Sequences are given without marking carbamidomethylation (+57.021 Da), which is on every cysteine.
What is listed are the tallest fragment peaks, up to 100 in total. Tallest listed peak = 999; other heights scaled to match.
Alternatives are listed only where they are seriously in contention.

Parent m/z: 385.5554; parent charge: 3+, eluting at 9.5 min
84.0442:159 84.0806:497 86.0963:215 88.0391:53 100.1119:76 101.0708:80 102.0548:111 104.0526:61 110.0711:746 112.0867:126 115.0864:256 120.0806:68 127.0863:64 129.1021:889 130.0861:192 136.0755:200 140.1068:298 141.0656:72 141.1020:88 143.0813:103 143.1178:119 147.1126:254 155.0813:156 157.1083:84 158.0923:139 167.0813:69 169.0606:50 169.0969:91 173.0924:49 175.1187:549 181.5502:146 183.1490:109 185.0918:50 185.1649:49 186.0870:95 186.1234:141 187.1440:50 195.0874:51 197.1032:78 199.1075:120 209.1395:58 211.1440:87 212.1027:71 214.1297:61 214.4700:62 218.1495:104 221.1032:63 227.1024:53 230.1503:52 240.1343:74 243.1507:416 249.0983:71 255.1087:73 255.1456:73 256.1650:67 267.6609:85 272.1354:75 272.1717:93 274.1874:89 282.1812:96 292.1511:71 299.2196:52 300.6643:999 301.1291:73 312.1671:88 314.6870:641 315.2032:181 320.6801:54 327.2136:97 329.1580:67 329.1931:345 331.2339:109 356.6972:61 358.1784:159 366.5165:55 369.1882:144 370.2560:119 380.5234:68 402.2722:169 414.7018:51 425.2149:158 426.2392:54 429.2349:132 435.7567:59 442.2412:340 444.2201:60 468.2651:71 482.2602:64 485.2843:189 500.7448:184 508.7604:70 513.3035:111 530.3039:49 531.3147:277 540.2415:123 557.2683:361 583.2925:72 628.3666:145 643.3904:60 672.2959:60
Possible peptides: none found

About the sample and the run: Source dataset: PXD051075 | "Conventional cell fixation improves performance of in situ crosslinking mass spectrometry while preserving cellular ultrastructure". Organisms in this study: Escherichia coli and Homo sapiens. Conditions of this sample: strain: A549; material: cells; treatment: 4% formaldehyde fixation; dose: 1 mM labeling reagent; time: 30 min labeling; medium: Ham's F-12K with 10% FBS. Proteins were digested with trypsin. Instrument and fragmentation method: Orbitrap Eclipse, HCD.